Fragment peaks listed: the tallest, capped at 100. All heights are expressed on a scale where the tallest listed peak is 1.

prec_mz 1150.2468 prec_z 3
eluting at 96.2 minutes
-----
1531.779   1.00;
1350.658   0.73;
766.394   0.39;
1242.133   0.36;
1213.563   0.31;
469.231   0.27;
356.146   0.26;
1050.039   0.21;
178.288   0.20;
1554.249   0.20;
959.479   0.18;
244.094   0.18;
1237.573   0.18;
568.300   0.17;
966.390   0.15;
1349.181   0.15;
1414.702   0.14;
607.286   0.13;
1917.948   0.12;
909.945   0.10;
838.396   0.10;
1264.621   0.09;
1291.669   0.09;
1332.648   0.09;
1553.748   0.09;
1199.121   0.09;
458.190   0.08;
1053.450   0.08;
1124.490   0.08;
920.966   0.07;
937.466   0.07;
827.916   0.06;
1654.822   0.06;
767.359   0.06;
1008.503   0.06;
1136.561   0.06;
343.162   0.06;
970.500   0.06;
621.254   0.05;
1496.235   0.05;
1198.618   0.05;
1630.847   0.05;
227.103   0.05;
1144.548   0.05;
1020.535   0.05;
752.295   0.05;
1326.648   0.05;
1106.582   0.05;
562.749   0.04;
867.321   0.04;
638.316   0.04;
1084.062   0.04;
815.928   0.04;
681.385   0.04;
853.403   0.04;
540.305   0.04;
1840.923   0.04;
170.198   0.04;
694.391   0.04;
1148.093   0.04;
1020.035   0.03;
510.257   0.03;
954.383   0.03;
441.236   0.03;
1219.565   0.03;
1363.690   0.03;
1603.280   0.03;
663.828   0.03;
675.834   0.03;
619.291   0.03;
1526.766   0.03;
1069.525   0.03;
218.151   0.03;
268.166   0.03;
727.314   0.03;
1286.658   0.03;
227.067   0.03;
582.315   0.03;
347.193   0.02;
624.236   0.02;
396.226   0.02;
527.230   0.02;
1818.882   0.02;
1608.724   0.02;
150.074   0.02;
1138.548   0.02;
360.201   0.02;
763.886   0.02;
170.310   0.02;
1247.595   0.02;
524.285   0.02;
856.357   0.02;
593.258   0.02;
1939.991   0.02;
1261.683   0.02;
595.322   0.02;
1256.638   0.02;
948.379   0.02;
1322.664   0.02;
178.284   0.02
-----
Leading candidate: M[Oxidation]TGGGFGGC[Carbamidomethyl]IVALIPEELVPAVQQAVAEQYEAK
Match confidence: almost certain
Modified residues: oxidation on M1 and carbamidomethylation on C9
Elemental formula: C152H242N38O49S2
Monoisotopic mass: 3447.7054 Da
Explained intensity: 53%
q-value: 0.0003
Source protein: Galactokinase (galK, P0A6T4)
Protein positions: 331-363
Protein's organism: Escherichia coli
Ions assigned: 1531.779 (y14); 1350.658 (b14); 766.394 (y14++); 469.231 (y8++); 356.146 (internal-PEE); 1050.039 (y19++); 1237.573 (b13); 568.300 (internal-PEELV); 1917.948 (b19); 838.396 (y7); 1264.621 (y11); 1332.648 (b14-H2O); 1053.450 (b11); 1124.490 (b12); 937.466 (y8); 767.359 (y6); 1008.503 (y9); 1136.561 (y10); 1630.847 (y15); 227.103 (internal-PE); 1106.582 (y20++); 638.316 (y5); 815.928 (y15++); 510.257 (y4); 954.383 (b10); 1219.565 (b13-H2O); 1363.690 (y12); 218.151 (y2); 268.166 (internal-VPA); 1286.658 (b14-CH4SO); 347.193 (y3); 396.226 (internal-PAVQ); 1818.882 (b18); 1247.595 (y11-NH3); 524.285 (internal-PAVQQ); 595.322 (internal-PAVQQA); 1322.664 (a14)
Looks chimeric with: DQVDYMDVSTQQVVSVGASLIPFLEHDDANR, 3+, precursor 1150.22. Ions: 244.094 (b2); 343.162 (b3); 360.201 (y3); 458.190 (b4); 621.254 (b5); 727.314 (y6); 752.295 (b6); 856.357 (y7); 867.321 (b7); 966.390 (b8); 1213.563 (y10); 1326.648 (y11); 1526.766 (y13); 1608.724 (b14); 1654.822 (y15); 1840.923 (y17); 1939.991 (y18)

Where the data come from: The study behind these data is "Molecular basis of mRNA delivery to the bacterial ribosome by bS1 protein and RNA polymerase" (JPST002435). The sample originates from Escherichia coli. Sample details: fraction: peptide SEC fraction 5. Proteolysis was carried out with trypsin. Mass spectrometer: Orbitrap Fusion Lumos. Fragmentation method: HCD.